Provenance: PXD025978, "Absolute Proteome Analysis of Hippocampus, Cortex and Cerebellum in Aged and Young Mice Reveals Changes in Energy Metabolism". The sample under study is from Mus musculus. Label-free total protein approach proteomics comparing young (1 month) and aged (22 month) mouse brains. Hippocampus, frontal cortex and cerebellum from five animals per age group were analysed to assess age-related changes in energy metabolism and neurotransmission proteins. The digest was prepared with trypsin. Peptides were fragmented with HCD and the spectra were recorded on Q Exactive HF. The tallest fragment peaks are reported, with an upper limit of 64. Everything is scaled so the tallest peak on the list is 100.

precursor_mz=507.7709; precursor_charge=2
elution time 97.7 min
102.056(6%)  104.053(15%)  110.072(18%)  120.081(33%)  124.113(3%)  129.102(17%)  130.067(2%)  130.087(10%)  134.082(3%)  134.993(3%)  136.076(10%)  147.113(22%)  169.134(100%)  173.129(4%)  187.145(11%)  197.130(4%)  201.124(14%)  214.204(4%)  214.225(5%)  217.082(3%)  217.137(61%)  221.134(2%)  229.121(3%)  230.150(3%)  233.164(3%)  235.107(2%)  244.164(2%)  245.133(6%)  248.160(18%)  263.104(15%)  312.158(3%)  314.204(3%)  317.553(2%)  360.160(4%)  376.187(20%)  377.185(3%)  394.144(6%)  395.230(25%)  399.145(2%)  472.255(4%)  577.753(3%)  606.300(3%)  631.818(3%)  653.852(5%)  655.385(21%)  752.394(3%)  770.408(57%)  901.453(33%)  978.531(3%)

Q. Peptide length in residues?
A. Number of residues: 8.

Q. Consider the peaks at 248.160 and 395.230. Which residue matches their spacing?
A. Peak-to-peak difference 147.070; matches phenylalanine (F), residue mass 147.068.

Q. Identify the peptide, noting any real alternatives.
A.
* LMDFLFTK 99%

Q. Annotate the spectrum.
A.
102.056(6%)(?)  104.053(15%)(immonium M)  110.072(18%)(?)  120.081(33%)(immonium F)  124.113(3%)(?)  129.102(17%)(y1-H2O)  130.067(2%)(?)  130.087(10%)(y1-NH3)  134.082(3%)(?)  134.993(3%)(?)  136.076(10%)(?)  147.113(22%)(y1)  169.134(100%)(?)  173.129(4%)(?)  187.145(11%)(?)  197.130(4%)(?)  201.124(14%)(?)  214.204(4%)(?)  214.225(5%)(?)  217.082(3%)(?)  217.137(61%)(a2)  221.134(2%)(?)  229.121(3%)(?)  230.150(3%)(y2-H2O)  233.164(3%)(?)  235.107(2%)(int(DF-CO))  244.164(2%)(?)  245.133(6%)(b2)  248.160(18%)(y2)  263.104(15%)(int(DF))  312.158(3%)(?)  314.204(3%)(?)  317.553(2%)(?)  360.160(4%)(b3)  376.187(20%)(int(DFL))  377.185(3%)(?)  394.144(6%)(int(MDF))  395.230(25%)(y3)  399.145(2%)(?)  472.255(4%)(?)  577.753(3%)(?)  606.300(3%)(?)  631.818(3%)(?)  653.852(5%)(?)  655.385(21%)(y5)  752.394(3%)(y6-H2O)  770.408(57%)(y6)  901.453(33%)(y7)  978.531(3%)(?)